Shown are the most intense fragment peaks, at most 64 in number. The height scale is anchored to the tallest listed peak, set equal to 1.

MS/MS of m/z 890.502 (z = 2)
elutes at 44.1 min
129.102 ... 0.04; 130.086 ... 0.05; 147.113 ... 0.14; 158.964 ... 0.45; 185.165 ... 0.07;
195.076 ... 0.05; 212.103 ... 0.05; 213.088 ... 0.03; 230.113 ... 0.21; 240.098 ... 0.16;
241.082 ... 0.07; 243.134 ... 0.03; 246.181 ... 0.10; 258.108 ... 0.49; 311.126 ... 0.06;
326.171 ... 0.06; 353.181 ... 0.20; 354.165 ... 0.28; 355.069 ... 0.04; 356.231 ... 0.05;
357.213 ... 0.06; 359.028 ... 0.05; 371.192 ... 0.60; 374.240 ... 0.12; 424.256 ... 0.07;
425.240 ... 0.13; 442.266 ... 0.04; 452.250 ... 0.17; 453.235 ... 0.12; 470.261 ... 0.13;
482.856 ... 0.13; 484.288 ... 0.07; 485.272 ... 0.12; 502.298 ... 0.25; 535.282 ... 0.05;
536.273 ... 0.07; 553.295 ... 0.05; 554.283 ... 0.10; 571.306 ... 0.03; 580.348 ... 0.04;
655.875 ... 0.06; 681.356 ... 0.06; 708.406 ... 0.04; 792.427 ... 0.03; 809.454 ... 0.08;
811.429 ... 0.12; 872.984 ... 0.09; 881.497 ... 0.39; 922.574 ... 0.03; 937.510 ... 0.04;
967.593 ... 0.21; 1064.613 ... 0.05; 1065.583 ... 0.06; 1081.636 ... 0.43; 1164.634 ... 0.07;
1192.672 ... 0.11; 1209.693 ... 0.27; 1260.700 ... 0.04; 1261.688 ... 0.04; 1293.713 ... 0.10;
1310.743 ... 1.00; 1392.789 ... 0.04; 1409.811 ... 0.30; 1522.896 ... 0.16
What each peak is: 147.11: y1+ | 246.18: y2+ | 374.24: y3+ | 502.30: y4+ | 967.59: y8+ | 1081.64: y9+ | 1209.69: y10+ | 1310.74: y11+ | 655.88: y11++ | 1409.81: y12+ | 1522.90: y13+ | 258.11: b2+ | 371.19: b3+ | 470.26: b4+ | 571.31: b5+ | 129.10: y1-H2O+ | 130.09: y1-NH3+ | 356.23: y3-H2O+ | 357.21: y3-NH3+ | 484.29: y4-H2O+ | 485.27: y4-NH3+ | 1064.61: y9-NH3+ | 1192.67: y10-NH3+ | 1293.71: y11-NH3+ | 1392.79: y12-NH3+ | 240.10: b2-H2O+ | 241.08: b2-NH3+ | 353.18: b3-H2O+ | 354.17: b3-NH3+ | 452.25: b4-H2O+ | 453.24: b4-NH3+ | 553.30: b5-H2O+ | 554.28: b5-NH3+ | 681.36: b6-H2O+ | 1260.70: b11-H2O+ | 1261.69: b11-NH3+ | 230.11: a2+ | 442.27: a4+ | 881.50: precursor-H2O++ | 243.13: EL internal
Rank 1: QELVTQNE(-18.01)LLKQQVK
Confidence in the match: uncertain, 60%
Precursor neutral mass: 1778.989 Da

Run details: Taxonomy: Homo sapiens. Recorded for this sample: strain: HEK293T; material: cells; extract: GST-linear TUBE pulldown, in-gel tryptic digest. The peptides result from digestion with trypsin. Instrument and fragmentation method: Q Exactive, HCD.